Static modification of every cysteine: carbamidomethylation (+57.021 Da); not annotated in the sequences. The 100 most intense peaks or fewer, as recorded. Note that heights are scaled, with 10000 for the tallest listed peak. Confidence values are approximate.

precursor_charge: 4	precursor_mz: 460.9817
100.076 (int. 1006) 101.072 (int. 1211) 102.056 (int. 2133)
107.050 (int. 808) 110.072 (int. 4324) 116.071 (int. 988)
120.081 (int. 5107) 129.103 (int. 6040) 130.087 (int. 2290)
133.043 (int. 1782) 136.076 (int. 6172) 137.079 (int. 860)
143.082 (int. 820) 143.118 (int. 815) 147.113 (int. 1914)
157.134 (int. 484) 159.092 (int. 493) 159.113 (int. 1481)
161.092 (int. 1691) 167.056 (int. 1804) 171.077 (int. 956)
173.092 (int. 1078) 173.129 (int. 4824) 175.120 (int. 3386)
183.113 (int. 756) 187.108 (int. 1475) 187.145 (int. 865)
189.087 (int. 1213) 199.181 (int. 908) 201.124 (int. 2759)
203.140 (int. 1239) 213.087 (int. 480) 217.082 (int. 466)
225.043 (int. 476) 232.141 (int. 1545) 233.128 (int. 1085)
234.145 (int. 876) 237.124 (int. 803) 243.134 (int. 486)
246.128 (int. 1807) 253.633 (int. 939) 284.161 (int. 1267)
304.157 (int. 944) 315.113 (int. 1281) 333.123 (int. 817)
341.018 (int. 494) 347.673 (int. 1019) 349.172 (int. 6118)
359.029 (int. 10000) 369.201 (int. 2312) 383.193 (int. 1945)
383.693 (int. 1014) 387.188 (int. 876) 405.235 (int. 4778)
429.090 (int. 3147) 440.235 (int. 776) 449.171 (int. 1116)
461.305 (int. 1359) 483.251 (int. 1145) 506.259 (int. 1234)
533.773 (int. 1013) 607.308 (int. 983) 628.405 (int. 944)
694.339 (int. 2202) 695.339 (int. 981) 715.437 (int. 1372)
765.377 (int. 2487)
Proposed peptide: ATCIETVTSLASTHHGR, 99%
PTMs: only the fixed ones | Theoretical neutral mass: 1839.8897 Da | Bonds covered: 11 of 16 | Stretches of unproven order: A1-T2, I4-V7, S9-L10
Assignments: immonium H = 110.072; y_1 = 175.120; y_7 = 765.377; y_3 = 369.201; y_6 = 694.339; immonium E = 102.056; y_7 2+ = 383.193; immonium C(cam) = 133.043; y_2 = 232.141; b_3-H2O = 315.113; y_4 = 506.259; y_9 2+ = 483.251; b_2 = 173.092; y_6 2+ = 347.673; y_7 2+ 13C = 383.693; y_10 2+ = 533.773; y_5 = 607.308; y_6 13C = 695.339; y_5 2+ = 304.157; y_4 2+ = 253.633; b_3 = 333.123

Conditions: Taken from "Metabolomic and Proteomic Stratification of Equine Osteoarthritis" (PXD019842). The sample was prepared from Equus caballus. Synovial fluid treated with hyaluronidase and filtered; native or ProteoMiner-depleted; trypsin (plus Lys-C for depleted) digestion; nanoLC Q Exactive, 60, 90 or 120 min gradients. Recorded for this sample: material: synovial fluid; extract: ProteoMiner depleted. Digestion of the proteins employed trypsin. Measured on Q Exactive.